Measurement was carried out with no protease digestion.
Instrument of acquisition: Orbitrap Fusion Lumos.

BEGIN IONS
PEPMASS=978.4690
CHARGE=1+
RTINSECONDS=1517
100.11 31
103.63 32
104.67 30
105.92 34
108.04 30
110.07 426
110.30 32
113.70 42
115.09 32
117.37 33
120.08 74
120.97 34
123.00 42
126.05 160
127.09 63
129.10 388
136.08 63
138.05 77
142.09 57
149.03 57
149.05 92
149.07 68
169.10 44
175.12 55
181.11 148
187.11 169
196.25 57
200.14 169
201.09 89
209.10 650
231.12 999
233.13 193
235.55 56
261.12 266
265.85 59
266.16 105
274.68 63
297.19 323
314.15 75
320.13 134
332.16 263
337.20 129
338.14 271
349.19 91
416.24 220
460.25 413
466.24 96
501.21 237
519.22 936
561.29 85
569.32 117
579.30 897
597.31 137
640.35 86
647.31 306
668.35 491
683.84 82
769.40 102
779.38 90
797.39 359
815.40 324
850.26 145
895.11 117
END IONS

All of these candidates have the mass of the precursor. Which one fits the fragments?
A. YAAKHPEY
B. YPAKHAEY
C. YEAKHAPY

Option B: YPAKHAEY.

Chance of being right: 99%
Fragment ions:
519.22  y4
647.31  y5
815.40  y7
261.12  b2
332.16  b3
460.25  b4
597.31  b5
668.35  b6
797.39  b7
501.21  y4-H2O
579.30  b5-H2O
779.38  b7-H2O
233.13  a2
569.32  a5
640.35  a6
769.40  a7
169.10  int(PA)
181.11  int(HA-CO)
200.14  int(AK)
201.09  int(AE)
209.10  int(HA)
266.16  int(KH)
297.19  int(PAK)
320.13  int(HAE-H2O)
337.20  int(AKH)
338.14  int(HAE)
466.24  int(KHAE)
110.07  imm(H)
136.08  imm(Y)